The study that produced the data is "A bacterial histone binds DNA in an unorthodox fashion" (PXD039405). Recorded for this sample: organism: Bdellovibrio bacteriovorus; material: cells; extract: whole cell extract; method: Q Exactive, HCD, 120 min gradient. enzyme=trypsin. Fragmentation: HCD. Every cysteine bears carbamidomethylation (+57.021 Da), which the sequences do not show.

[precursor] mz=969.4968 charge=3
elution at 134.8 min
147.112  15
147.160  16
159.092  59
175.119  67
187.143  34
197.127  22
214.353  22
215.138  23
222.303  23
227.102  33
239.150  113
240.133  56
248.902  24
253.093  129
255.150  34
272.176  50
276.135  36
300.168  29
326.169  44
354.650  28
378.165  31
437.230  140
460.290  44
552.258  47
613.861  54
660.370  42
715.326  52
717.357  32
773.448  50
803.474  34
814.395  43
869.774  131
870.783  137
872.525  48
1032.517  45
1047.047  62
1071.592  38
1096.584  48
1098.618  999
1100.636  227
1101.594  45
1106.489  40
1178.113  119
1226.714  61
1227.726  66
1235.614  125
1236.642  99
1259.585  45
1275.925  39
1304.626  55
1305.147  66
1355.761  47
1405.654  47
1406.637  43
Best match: WLHDYVDVTEFFQKPEVLAEALTR
Probability correct: 99%
Modifications: none; Precursor error: +1.2 ppm; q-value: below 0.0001; Protein match: Phenylalanine--tRNA ligase beta subunit (pheT, Q6MMJ1); Organism: Bdellovibrio bacteriovorus; Precursor neutral mass: 2905.469 Da
Labelled peaks: 159.092 (W immonium); 175.119 (y1); 187.143 (int LT-CO); 215.138 (int LT); 227.102 (int PE); 253.093 (int HD); 272.176 (a2); 276.135 (int FQ); 300.168 (b2); 326.169 (int PEV); 378.165 (int DYV); 437.230 (b3); 460.290 (y4); 552.258 (b4); 613.861 (y11²⁺); 660.370 (y6); 715.326 (b5); 773.448 (y7); 814.395 (b6); 869.774 (y22³⁺); 872.525 (y8); 1047.047 (y18²⁺); 1096.584 (y19²⁺); 1098.618 (y10); 1178.113 (y20²⁺); 1226.714 (y11); 1227.726 (y11 iso1); 1235.614 (y21²⁺); 1405.654 (b11)